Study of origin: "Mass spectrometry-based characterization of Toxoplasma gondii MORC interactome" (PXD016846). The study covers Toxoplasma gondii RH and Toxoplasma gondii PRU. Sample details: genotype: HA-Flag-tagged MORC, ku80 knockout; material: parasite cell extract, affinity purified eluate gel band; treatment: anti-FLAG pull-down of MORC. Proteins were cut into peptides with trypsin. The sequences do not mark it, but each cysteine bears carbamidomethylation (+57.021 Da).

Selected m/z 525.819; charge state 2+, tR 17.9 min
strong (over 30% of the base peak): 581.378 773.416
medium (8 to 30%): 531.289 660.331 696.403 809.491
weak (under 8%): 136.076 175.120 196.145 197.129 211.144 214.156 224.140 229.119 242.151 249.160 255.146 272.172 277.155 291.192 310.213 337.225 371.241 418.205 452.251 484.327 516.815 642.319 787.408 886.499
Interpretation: QIIDPIVPR
Estimated confidence: 0.99
PTMs: none
Formula: C48H83N13O13
Bond coverage: 7 of 8
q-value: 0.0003
Measured neutral mass: 1049.623 Da
Matched peaks:
* 175.120 = y1
* 272.172 = y2
* 371.241 = y3
* 484.327 = y4
* 581.378 = y5
* 291.192 = y5^2+
* 696.403 = y6
* 809.491 = y7
* 242.151 = b2
* 255.146 = y2-NH3
* 224.140 = b2-H2O
* 337.225 = b3-H2O
* 452.251 = b4-H2O
* 214.156 = a2
* 516.815 = parent-H2O^2+
* 197.129 = internal VP
* 211.144 = internal PI
* 229.119 = internal ID
* 310.213 = internal PIV